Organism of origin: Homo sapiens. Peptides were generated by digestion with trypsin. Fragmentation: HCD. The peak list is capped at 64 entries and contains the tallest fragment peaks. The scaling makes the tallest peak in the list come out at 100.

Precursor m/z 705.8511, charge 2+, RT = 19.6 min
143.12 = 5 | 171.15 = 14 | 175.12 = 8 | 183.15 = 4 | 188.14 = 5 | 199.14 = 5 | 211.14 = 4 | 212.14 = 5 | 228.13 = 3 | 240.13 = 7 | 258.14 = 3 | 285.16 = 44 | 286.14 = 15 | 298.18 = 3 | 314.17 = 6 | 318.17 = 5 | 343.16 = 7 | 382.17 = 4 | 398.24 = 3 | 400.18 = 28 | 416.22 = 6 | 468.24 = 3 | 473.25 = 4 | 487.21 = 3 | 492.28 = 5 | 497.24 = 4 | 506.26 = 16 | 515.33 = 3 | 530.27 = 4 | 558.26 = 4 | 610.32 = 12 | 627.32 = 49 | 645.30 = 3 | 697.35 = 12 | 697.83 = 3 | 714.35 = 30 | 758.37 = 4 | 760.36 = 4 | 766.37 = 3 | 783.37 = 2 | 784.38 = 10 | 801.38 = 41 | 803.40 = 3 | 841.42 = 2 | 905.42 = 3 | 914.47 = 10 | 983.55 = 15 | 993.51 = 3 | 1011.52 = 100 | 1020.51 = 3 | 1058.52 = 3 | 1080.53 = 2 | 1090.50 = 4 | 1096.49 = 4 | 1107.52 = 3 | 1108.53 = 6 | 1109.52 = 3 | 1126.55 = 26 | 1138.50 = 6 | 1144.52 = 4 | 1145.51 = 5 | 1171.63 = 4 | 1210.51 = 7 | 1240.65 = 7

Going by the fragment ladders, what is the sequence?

Neutral mass 1409.688 Da (precursor m/z 705.8511, 2+).

The y ladder begins at 19.018 (water plus a proton) and is read from the C-terminus:
y1 175.12: +156.10 = R
y(n) 416.22: +241.10 = a stretch that the mass alone does not identify
y(n) 473.25: +57.03 = G
y(n) 530.27: +57.02 = G
y(n) 627.32: +97.05 = P
y(n) 714.35: +87.03 = S
y(n) 801.38: +87.03 = S
y(n) 914.47: +113.09 = L/I
y(n) 1011.52: +97.05 = P
y(n) 1126.55: +115.03 = D
Beyond the last y ion, up to the whole peptide (MH+): 284.14 = maybe F + H, or Q + R; order not shown

Start at 1.007 (a proton) and follow the b series from the N-terminus:
b(n) 285.16: +284.15 = maybe Q + R; order not shown
b(n) 400.18: +115.02 = D
b(n) 497.24: +97.06 = P
b(n) 610.32: +113.08 = L/I
b(n) 697.35: +87.03 = S
b(n) 784.38: +87.03 = S

So far the sequence reads [gap 284.15]DPLSSPGG[gap 241.10]R, with masses in place of the unread parts. L stands for leucine or isoleucine, which have the same mass.

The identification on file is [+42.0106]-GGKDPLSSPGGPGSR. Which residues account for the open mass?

[+42.0106]-GGK accounts for the 284.15 gap (calc. 284.148).
PGS accounts for the 241.10 gap (calc. 241.106).
The peptide's calculated mass is 1409.690 Da.

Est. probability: 0.99
Peaks accounted for: 175.12 -> y1, 183.15 -> int(PL-CO), 211.14 -> int(PL), 285.16 -> b3, 298.18 -> int(PLS), 382.17 -> b4-H2O, 400.18 -> b4, 416.22 -> y4, 473.25 -> y5, 497.24 -> b5, 506.26 -> y11²⁺, 530.27 -> y6, 610.32 -> b6, 627.32 -> y7, 697.35 -> b7, 714.35 -> y8, 766.37 -> b8-H2O, 783.37 -> y9-H2O, 784.38 -> b8, 801.38 -> y9, 914.47 -> y10, 993.51 -> y11-H2O, 1011.52 -> y11, 1108.53 -> y12-H2O, 1109.52 -> y12-NH3, 1126.55 -> y12